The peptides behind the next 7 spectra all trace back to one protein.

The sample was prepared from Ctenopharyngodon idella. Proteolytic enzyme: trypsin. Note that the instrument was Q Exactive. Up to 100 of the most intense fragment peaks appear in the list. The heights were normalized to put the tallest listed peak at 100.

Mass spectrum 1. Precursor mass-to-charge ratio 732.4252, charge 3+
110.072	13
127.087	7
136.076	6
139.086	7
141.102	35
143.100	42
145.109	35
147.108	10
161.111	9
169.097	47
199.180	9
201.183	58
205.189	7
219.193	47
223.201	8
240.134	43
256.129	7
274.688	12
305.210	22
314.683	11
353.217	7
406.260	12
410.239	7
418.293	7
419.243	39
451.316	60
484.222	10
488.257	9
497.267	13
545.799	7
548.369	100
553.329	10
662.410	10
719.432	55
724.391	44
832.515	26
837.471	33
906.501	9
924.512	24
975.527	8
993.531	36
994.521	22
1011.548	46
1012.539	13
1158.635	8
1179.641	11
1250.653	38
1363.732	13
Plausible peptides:
#1 (itraq8)-TFGNLSSPAAIIGNPK(itraq8) (confident)
Annotation: 451.316 = y(1), 548.369 = y(2), 274.688 = y(2)++, 662.410 = y(3), 719.432 = y(4), 832.515 = y(5), 406.260 = b(1), 553.329 = b(2), 724.391 = b(4), 837.471 = b(5), 924.512 = b(6), 1011.548 = b(7), 1179.641 = b(9), 1250.653 = b(10), 1363.732 = b(11), 906.501 = b(6)-H2O, 993.531 = b(7)-H2O, 994.521 = b(7)-NH3, 141.102 = internal PA-CO, 169.097 = internal PA, 240.134 = internal PAA, 256.129 = internal SPA, 353.217 = internal PAAI, 305.210 = tag ion

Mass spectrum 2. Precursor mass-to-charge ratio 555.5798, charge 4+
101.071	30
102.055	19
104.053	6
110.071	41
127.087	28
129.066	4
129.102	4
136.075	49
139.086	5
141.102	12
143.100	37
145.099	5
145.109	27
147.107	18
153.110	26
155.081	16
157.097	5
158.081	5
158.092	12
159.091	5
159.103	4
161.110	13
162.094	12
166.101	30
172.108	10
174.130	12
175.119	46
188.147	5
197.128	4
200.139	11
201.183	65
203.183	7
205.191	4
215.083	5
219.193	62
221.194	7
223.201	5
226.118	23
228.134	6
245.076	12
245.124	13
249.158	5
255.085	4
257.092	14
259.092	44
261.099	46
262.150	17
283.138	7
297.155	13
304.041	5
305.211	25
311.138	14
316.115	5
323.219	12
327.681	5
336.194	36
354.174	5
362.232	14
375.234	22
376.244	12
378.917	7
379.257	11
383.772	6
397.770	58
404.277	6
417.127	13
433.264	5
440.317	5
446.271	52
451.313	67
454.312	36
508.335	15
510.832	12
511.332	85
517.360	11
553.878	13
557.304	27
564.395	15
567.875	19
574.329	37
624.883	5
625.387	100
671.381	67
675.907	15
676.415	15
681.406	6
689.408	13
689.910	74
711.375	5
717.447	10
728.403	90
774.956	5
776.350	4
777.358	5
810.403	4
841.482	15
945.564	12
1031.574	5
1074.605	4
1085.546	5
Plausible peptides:
#1 (itraq8)-GK(itraq8)LNIDEIGPQALSR (confident)
Annotation: 175.119 = y(1), 262.150 = y(2), 375.234 = y(3), 446.271 = y(4), 574.329 = y(5), 671.381 = y(6), 336.194 = y(6)++, 728.403 = y(7), 841.482 = y(8), 1085.546 = y(10), 362.232 = b(1), 397.770 = b(2)++, 454.312 = b(3)++, 511.332 = b(4)++, 567.875 = b(5)++, 625.387 = b(6)++, 689.910 = b(7)++, 774.956 = b(9)++, 158.092 = y(1)-NH3, 245.124 = y(2)-NH3, 557.304 = y(5)-NH3, 327.681 = y(6)-NH3++, 711.375 = y(7)-NH3, 127.087 = internal GP-CO, 155.081 = internal GP, 200.139 = internal LN-CO, 226.118 = internal PQ, 228.134 = internal LN, 245.076 = internal DE, 283.138 = internal GPQ, 297.155 = internal PQA, 354.174 = internal GPQA, 101.071 = immonium Q, 102.055 = immonium E, 305.211 = tag ion

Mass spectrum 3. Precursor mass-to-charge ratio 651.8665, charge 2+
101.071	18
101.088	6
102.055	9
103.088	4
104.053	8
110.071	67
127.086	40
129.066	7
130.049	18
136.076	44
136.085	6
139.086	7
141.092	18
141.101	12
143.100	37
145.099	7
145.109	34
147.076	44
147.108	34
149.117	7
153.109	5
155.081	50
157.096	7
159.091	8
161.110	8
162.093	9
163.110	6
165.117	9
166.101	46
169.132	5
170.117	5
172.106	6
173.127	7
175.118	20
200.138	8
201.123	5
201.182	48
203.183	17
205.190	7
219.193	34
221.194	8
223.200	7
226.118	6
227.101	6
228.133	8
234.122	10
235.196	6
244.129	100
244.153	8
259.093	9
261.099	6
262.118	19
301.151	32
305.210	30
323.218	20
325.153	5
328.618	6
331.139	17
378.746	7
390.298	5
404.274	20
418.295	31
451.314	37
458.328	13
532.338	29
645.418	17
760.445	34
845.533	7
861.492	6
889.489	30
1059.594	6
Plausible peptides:
#1 (itraq8)-LNIDEIGPQ (fairly confident)
Annotation: 147.076 = y(1), 244.129 = y(2), 301.151 = y(3), 418.295 = b(1), 532.338 = b(2), 645.418 = b(3), 760.445 = b(4), 889.489 = b(5), 1059.594 = b(7), 129.066 = y(1)-H2O, 130.049 = y(1)-NH3, 226.118 = y(2)-H2O, 227.101 = y(2)-NH3, 390.298 = a(1), 861.492 = a(5), 101.071 = immonium Q, 102.055 = immonium E, 305.210 = tag ion

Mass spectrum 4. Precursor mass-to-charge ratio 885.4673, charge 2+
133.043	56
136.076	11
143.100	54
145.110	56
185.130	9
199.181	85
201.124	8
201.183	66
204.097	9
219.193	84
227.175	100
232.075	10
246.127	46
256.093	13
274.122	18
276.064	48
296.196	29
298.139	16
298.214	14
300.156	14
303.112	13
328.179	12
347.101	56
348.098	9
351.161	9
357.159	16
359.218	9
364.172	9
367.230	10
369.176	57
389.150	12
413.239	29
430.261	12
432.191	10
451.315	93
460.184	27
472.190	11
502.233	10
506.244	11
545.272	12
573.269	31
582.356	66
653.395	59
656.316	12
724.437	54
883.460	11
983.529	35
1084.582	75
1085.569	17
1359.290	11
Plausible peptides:
#1 LLADC(cam)ITVC(cam)AAMK(itraq8) (confident)
Annotation: 451.315 = y(1), 582.356 = y(2), 653.395 = y(3), 724.437 = y(4), 983.529 = y(6), 1084.582 = y(7), 227.175 = b(2), 298.214 = b(3), 413.239 = b(4), 573.269 = b(5), 199.181 = a(2), 545.272 = a(5), 185.130 = internal LA, 201.124 = internal TV, 232.075 = internal C(cam)A, 246.127 = internal C(cam)I-CO, 274.122 = internal C(cam)I, 276.064 = internal DC(cam), 300.156 = internal LAD, 303.112 = internal C(cam)AA, 347.101 = internal ADC(cam), 389.150 = internal DC(cam)I, 432.191 = internal TVC(cam)A, 460.184 = internal LADC(cam), 133.043 = immonium C(cam)

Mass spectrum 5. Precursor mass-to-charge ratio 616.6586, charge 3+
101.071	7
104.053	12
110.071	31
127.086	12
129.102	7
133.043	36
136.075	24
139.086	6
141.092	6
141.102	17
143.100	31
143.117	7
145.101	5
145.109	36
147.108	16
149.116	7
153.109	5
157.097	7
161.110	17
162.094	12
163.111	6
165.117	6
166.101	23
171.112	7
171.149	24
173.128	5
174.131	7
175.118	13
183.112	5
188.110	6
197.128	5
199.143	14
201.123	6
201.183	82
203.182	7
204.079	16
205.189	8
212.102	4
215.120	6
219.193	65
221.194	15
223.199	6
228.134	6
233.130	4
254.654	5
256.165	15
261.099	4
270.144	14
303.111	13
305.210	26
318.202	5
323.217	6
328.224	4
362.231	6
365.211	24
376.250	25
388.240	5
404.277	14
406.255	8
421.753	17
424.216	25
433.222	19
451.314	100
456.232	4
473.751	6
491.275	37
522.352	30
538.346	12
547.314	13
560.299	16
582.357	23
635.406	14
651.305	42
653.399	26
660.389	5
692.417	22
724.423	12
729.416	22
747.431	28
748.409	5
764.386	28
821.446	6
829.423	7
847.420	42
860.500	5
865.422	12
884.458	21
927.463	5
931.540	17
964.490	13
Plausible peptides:
#1 (itraq8)-ADC(cam)ITVC(cam)AAMK(itraq8) (confident)
Annotation: 451.314 = y(1), 582.357 = y(2), 653.399 = y(3), 724.423 = y(4), 884.458 = y(5), 376.250 = b(1), 491.275 = b(2), 651.305 = b(3), 764.386 = b(4), 865.422 = b(5), 964.490 = b(6), 847.420 = b(5)-H2O, 303.111 = internal C(cam)AA, 104.053 = immonium M, 133.043 = immonium C(cam), 305.210 = tag ion

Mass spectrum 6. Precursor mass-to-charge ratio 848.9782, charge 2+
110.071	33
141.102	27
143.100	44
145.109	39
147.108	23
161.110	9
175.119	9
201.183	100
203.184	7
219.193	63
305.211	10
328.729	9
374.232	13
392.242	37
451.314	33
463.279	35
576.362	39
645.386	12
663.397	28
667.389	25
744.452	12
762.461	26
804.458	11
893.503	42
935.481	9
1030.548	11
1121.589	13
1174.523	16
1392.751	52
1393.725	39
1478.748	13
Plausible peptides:
#1 (itraq8)-SALSVMHSEK(itraq8) (confident)
Annotation: 451.314 = y(1), 667.389 = y(3), 935.481 = y(5), 1121.589 = y(7), 392.242 = b(1), 463.279 = b(2), 576.362 = b(3), 663.397 = b(4), 762.461 = b(5), 893.503 = b(6), 1030.548 = b(7), 645.386 = b(4)-H2O, 744.452 = b(5)-H2O, 110.071 = immonium H, 305.211 = tag ion

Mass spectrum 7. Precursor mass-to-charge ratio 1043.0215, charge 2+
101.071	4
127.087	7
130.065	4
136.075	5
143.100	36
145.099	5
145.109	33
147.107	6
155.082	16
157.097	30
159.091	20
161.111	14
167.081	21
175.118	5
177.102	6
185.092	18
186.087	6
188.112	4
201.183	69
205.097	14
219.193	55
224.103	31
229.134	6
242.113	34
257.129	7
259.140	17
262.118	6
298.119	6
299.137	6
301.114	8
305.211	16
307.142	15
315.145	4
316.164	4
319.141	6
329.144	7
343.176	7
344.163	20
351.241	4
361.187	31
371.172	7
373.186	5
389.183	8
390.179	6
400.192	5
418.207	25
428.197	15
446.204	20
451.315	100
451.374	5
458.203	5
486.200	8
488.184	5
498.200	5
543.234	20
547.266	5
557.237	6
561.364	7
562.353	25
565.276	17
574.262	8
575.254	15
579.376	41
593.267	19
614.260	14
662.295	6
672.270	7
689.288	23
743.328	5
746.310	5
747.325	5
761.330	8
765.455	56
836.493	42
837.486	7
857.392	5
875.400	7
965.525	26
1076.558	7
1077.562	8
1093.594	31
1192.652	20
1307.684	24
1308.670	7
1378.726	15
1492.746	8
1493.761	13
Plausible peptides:
#1 FGPSGFNADVQEAWQK(itraq8) (confident)
Annotation: 451.315 = y(1), 579.376 = y(2), 765.455 = y(3), 836.493 = y(4), 965.525 = y(5), 1093.594 = y(6), 1192.652 = y(7), 1307.684 = y(8), 1378.726 = y(9), 1492.746 = y(10), 205.097 = b(2), 389.183 = b(4), 446.204 = b(5), 593.267 = b(6), 561.364 = y(2)-H2O, 562.353 = y(2)-NH3, 1076.558 = y(6)-NH3, 371.172 = b(4)-H2O, 428.197 = b(5)-H2O, 575.254 = b(6)-H2O, 761.330 = b(8)-NH3, 177.102 = a(2), 361.187 = a(4), 418.207 = a(5), 565.276 = a(6), 224.103 = internal GPS-H2O, 242.113 = internal GPS, 299.137 = internal GPSG, 301.114 = internal NAD, 319.141 = internal GFN, 329.144 = internal QEA, 390.179 = internal GFNA, 574.262 = internal PSGFNA, 101.071 = immonium Q, 159.091 = immonium W, 305.211 = tag ion, 1077.562 = y(6)-NH3 iso1, 1493.761 = y(10) iso1

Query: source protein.
Beta globin (Q8JH87).

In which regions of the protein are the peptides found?
GKLNIDEIGPQALSR (16-30), LNIDEIGPQ (18-26), TFGNLSSPAAIIGNPK (44-59), SALSVMHSEK (86-95), LLADCITVCAAMK (105-117), ADCITVCAAMK (107-117), FGPSGFNADVQEAWQK (118-133).

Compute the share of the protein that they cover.
70 of its 147 residues (48%).